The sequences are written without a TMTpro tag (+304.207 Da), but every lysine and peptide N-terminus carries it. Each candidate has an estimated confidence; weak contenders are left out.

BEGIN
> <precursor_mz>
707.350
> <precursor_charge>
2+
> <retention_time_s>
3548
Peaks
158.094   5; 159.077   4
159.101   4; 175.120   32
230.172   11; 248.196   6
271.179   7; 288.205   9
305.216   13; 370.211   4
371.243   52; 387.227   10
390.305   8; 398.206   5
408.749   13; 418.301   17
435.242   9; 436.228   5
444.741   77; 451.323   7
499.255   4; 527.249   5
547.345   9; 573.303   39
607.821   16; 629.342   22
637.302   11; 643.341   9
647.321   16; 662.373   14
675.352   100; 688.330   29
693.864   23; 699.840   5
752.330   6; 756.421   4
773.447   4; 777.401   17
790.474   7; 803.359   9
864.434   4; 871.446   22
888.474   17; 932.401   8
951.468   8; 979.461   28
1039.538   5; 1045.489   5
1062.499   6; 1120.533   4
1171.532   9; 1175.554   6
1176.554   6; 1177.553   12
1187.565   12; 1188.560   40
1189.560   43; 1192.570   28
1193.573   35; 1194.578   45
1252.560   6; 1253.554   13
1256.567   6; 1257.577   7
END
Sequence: IEDDSDM(+15.99)IR [0.99]
Monoisotopic mass: 1412.6778 Da
Matched intensity: 43%
Taxon: Mus musculus
Neutral mass: 1412.685 Da
Annotation:
* 158.09 = y1-NH3
* 175.12 = y1
* 271.18 = y2-NH3
* 288.21 = y2
* 305.22 = cleaved tag
* 371.24 = y3-CH4SO
* 390.31 = a1
* 418.30 = b1
* 435.24 = y3
* 547.35 = b2
* 573.30 = y5-CH4SO
* 637.30 = y5
* 662.37 = b3
* 675.35 = precursor-CH4SO++
* 688.33 = y6-CH4SO
* 752.33 = y6
* 777.40 = b4
* 803.36 = y7-CH4SO
* 864.43 = b5
* 932.40 = y8-CH4SO
* 951.47 = a6
* 979.46 = b6
* 1062.50 = b7-CH4SO

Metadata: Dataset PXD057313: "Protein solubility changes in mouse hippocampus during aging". Sample: Mus musculus. Recorded for this sample: run type: fraction series; material: hippocampus; fraction: 11. Enzymatic digestion was performed using trypsin. How were the spectra acquired? On Orbitrap Exploris 480, using HCD.